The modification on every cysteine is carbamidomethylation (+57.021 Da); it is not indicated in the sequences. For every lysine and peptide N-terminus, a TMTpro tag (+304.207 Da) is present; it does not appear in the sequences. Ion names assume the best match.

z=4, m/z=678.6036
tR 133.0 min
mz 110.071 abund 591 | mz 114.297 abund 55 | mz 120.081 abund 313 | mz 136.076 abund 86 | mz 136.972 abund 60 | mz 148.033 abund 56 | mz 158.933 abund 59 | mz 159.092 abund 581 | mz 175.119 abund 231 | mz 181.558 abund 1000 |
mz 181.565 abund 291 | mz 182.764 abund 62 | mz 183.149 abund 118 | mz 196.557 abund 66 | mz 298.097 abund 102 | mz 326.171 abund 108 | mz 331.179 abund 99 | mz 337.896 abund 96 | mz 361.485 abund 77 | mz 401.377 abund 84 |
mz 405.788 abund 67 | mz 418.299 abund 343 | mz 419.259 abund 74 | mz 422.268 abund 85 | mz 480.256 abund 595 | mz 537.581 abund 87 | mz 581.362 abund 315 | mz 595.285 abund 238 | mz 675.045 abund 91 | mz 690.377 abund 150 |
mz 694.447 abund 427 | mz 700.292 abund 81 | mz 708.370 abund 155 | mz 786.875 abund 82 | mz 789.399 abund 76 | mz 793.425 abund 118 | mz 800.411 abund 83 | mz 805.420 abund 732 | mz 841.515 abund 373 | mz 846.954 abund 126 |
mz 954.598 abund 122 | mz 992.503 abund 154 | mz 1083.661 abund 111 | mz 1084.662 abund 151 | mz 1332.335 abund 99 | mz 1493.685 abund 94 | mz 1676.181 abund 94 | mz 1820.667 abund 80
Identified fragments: 175.119 y1 | 480.256 y4 | 595.285 y5 | 708.370 y6 | 805.420 y7 | 418.299 b1 | 581.362 b2 | 694.447 b3 | 841.515 b4 | 954.598 b5 | 690.377 b8²⁺ | 298.097 int(HC) | 326.171 int(PLD) | 110.071 imm. H | 120.081 imm. F | 136.076 imm. Y | 159.092 imm. W
Top candidate: LYLFLQHCFGHWPLDASFR - very strong
Modified residues: only the fixed ones
Calculated monoisotopic mass: 2710.3803 Da
Mass error: +1.8 ppm
Matched intensity: 59%
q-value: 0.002
From protein: Sphingomyelin phosphodiesterase 4 (SMPD4, Q9NXE4)
Species: Homo sapiens
Precursor neutral mass: 2710.385 Da
Stretches of unproven order: Q6-C8, F9-W12, A16-F18

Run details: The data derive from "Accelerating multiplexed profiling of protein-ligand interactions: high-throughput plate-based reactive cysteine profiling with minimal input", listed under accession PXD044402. Organism: Homo sapiens. Recorded for this sample: strain: HEK293T; material: cell lysate; extract: DBIA-labelled cysteine peptides, streptavidin enrichment. The peptides result from digestion with trypsin. Instrument: Orbitrap Eclipse (fragmentation by HCD).